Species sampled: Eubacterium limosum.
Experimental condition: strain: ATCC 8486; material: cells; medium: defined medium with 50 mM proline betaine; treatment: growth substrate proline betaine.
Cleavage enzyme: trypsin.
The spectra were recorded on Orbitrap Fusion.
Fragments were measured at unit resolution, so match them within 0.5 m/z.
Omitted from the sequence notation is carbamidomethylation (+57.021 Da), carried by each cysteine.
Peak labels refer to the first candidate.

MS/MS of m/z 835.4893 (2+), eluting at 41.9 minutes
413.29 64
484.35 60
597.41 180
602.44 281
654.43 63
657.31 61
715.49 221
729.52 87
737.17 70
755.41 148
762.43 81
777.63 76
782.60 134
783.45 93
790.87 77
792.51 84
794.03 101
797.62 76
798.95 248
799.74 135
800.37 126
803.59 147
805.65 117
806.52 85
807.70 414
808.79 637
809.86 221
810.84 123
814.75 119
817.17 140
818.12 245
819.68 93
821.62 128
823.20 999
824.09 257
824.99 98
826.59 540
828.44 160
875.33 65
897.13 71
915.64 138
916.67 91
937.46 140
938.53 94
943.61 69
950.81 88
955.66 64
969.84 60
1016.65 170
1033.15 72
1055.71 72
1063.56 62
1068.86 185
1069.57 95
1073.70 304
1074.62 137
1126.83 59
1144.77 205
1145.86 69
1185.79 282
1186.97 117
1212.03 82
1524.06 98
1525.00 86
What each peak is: y5 = 602.44, y6 = 715.49, y7 = 828.44, y8 = 915.64, y9 = 1016.65, y10 = 1073.70, y11 = 1144.77, b4 = 413.29, b6 = 597.41, b7 = 654.43, b8 = 755.41, b10 = 955.66, b15 = 1524.06, y10-H2O = 1055.71, y11-H2O = 1126.83, parent-H2O^2 = 826.59, y8 M+1 = 916.67, y10 M+1 = 1074.62, y11 M+1 = 1145.86, b15 M+1 = 1525.00
Ranking:
* ADIIIAGTSILDNILK 0.99
Calculated monoisotopic mass: 1668.9662 Da; Error: -1.3 ppm; Share of listed intensity explained: 32%; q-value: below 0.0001; Measured neutral mass: 1668.964 Da; Stretches of unproven order: A1-I4, D12-L15